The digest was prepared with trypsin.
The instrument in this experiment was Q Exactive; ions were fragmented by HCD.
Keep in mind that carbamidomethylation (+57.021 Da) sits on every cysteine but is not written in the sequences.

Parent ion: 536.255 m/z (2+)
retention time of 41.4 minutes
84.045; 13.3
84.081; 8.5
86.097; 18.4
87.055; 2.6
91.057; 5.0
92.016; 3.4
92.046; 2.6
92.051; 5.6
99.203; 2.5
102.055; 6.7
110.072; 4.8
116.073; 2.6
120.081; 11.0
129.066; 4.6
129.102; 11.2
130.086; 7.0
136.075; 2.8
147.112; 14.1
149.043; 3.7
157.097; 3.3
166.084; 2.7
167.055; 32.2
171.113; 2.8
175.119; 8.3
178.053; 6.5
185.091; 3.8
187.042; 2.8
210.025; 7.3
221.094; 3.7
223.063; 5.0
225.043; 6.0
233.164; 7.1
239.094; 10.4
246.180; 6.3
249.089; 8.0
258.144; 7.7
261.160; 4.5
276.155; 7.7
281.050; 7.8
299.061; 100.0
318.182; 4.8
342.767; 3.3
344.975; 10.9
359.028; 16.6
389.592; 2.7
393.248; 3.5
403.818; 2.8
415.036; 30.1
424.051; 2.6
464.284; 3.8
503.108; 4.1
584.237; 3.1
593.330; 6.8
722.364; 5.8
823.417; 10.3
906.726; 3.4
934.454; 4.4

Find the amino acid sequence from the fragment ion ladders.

The 2+ precursor ion, m/z 536.255, has neutral mass 1070.495 Da.

Start at 19.018 (water plus a proton) and follow the y series from the C-terminus:
y1 147.112: +128.094 = K
y2 246.180: +99.068 = V
y3 393.248: +147.068 = F
y4 464.284: +71.036 = A
y5 593.330: +129.046 = E
y6 722.364: +129.034 = E
y7 823.417: +101.053 = T
From the final y ion to the full peptide (MH+): 248.09 = a gap (could be M(+15.99) + T, in either order)

These steps get as far as [gap 248.09]TEEAFVK, leaving the gaps open.

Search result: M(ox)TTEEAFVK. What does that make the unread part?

The gap of 248.09 is M(ox)T, calculated 248.083.
Calculated mass 1070.495 Da; observed 1070.495 Da.

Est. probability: 0.99
Peaks accounted for:
147.112 y1+
84.045 immonium E-H2O
129.102 y1-H2O+
120.081 immonium F
823.417 y7+
84.081 immonium K-NH3
249.089 b2+
130.086 y1-NH3+
593.330 y5+
102.055 immonium E
246.180 y2+
722.364 y6+
185.091 b2-CH4SO+
464.284 y4+
221.094 a2+
393.248 y3+